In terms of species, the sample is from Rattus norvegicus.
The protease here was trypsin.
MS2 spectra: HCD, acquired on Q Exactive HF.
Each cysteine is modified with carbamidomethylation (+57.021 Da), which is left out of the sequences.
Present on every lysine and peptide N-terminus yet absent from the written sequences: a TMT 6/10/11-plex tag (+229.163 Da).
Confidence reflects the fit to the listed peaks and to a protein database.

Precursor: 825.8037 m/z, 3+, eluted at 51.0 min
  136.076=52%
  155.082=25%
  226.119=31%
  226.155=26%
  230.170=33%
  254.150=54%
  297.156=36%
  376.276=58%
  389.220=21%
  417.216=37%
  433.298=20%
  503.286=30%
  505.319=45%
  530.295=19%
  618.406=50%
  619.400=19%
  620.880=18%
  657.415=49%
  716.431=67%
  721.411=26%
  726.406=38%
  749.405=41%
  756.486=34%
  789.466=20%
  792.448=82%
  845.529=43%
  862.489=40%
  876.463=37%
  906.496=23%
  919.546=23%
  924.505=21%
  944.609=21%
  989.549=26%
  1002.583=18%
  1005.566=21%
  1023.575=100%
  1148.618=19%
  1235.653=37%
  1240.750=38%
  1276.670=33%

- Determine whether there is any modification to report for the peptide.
  No.

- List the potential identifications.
  DFASVLTNASPQAVNLLEK, probability 99%

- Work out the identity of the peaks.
  230.170 -> intact tag, 297.156 -> PQA internal, 376.276 -> y1, 505.319 -> y2, 618.406 -> y3, 620.880 -> y9++, 721.411 -> a5, 749.405 -> b5, 845.529 -> y5, 862.489 -> b6, 944.609 -> y6, 1148.618 -> b9, 1235.653 -> b10, 1240.750 -> y9

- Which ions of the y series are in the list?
  y1, y2, y3, y5, y6 and y9.